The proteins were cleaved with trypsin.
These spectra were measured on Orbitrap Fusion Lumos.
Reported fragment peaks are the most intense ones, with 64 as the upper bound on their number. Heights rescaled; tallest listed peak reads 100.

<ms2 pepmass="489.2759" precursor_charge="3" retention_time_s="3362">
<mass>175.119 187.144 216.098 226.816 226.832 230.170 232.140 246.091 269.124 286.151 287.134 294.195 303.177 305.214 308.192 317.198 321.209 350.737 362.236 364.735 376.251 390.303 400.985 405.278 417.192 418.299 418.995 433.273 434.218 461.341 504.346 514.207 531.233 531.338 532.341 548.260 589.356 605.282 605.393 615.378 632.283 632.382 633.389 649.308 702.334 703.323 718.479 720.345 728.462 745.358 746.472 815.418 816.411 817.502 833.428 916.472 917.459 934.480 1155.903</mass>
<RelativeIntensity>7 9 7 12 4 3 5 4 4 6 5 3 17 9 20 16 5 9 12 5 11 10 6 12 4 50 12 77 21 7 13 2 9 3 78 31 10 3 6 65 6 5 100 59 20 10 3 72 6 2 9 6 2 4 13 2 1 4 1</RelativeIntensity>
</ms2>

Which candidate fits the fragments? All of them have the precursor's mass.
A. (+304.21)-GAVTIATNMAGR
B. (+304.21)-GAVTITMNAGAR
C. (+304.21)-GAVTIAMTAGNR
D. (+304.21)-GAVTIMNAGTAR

Which one? A, (+304.21)-GAVTIATNMAGR. In terms of matched b and y ions, the counts are 15 for A, 10 for B, 11 for C and 9 for D.

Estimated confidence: 0.99
Explained peaks:
175.119 → y1
216.098 → TN internal
232.140 → y2
246.091 → NM internal
269.124 → ATN-18 internal
286.151 → y3-17
287.134 → ATN internal
303.177 → y3
305.214 → whole tag
362.236 → b1
405.278 → a2
417.192 → y4-17
433.273 → b2
434.218 → y4
504.346 → a3
531.233 → y5-17
532.341 → b3
548.260 → y5
605.393 → a4
615.378 → b4-18
632.283 → y6-17
633.389 → b4
649.308 → y6
702.334 → y7-18
703.323 → y7-17
718.479 → a5
720.345 → y7
728.462 → b5-18
746.472 → b5
815.418 → y8-18
817.502 → b6
833.428 → y8
916.472 → y9-18
917.459 → y9-17
934.480 → y9